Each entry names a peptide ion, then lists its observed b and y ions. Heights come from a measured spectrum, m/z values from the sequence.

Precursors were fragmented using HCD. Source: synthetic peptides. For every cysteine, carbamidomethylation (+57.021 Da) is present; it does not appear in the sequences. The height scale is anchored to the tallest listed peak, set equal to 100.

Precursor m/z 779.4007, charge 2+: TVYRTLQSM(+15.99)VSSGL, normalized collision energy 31
132.10 22 y1
189.12 54 y2
201.12 35 b2
276.16 34 y3
363.19 32 y4
364.19 5 b3
431.74 6 b7²⁺
462.26 11 y5
475.26 22 b8²⁺
520.29 18 b4
548.78 27 b9²⁺
598.31 8 b10²⁺
609.29 3 y6
621.34 10 b5
641.83 12 b11²⁺
685.34 3 b12²⁺
696.32 9 y7
713.85 4 b13²⁺
734.42 38 b6
824.38 3 y8
862.48 100 b7
949.51 26 b8
1096.55 58 b9
1194.61 3 y11
1195.61 53 b10
1282.65 26 b11
1357.68 10 y12
1369.68 4 b12
1426.70 6 b13

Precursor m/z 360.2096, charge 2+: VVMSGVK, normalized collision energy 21
147.11 2 y1
199.14 25 b2
303.20 2 y3
310.68 2 y6²⁺
390.23 7 y4
521.28 100 y5
620.34 29 y6

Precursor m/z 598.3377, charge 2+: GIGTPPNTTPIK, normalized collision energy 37
147.11 16 y1
171.11 46 b2
228.13 21 b3
260.20 3 y2
329.18 11 b4
357.25 31 y3
385.72 11 y7²⁺
434.25 49 y8²⁺
458.30 7 y4
559.34 5 y5
673.39 8 y6
770.44 43 y7
867.49 100 y8
968.54 2 y9
1025.56 12 y10

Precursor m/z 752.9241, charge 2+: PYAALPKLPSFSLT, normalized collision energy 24
120.07 2 y1
233.15 11 y2
261.12 31 b2
320.18 4 y3
332.16 39 b3
403.20 64 b4
467.25 2 y4
516.28 100 b5
593.34 5 b11²⁺
613.33 4 b6
622.87 5 y12²⁺
636.85 39 b12²⁺
651.33 24 y6
693.40 30 b13²⁺
741.43 3 b7
764.42 4 y7
854.51 17 b8
892.51 2 y8
989.57 94 y9
1038.60 3 b10
1102.65 14 y10
1173.69 11 y11
1185.67 8 b11
1244.72 19 y12
1272.70 13 b12
1407.79 2 y13

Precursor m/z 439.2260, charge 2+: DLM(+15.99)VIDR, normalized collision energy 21
175.12 8 y1
229.12 32 b2
290.15 16 y2
325.17 54 y5²⁺
376.15 40 b3
381.71 17 y6²⁺
403.23 52 y3
475.22 11 b4
502.30 94 y4
649.33 100 y5

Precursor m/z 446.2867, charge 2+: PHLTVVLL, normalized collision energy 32
132.10 90 y1
235.12 99 b2
245.19 55 y2
348.20 34 b3
449.25 36 b4
548.32 91 b5
647.39 100 b6
760.47 8 b7

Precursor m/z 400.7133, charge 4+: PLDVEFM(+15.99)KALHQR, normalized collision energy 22
175.12 10 y1
211.14 26 b2
220.62 19 y3²⁺
251.49 3 y6³⁺
277.16 3 y4²⁺
300.50 6 y7³⁺
303.18 34 y2
312.68 11 y5²⁺
326.17 41 b3
349.52 73 y8³⁺
376.73 44 y6²⁺
392.54 9 y9³⁺
425.24 50 b4
425.56 27 y10³⁺
433.23 15 b11³⁺
440.24 30 y3
450.25 68 y7²⁺
463.90 100 y11³⁺
488.74 2 b8²⁺
501.60 100 y12³⁺
523.78 89 y8²⁺
553.32 11 y4
554.28 46 b5
580.80 2 b10²⁺
588.30 73 y9²⁺
624.36 18 y5
637.84 38 y10²⁺
695.35 34 y11²⁺
701.35 9 b6
752.45 5 y6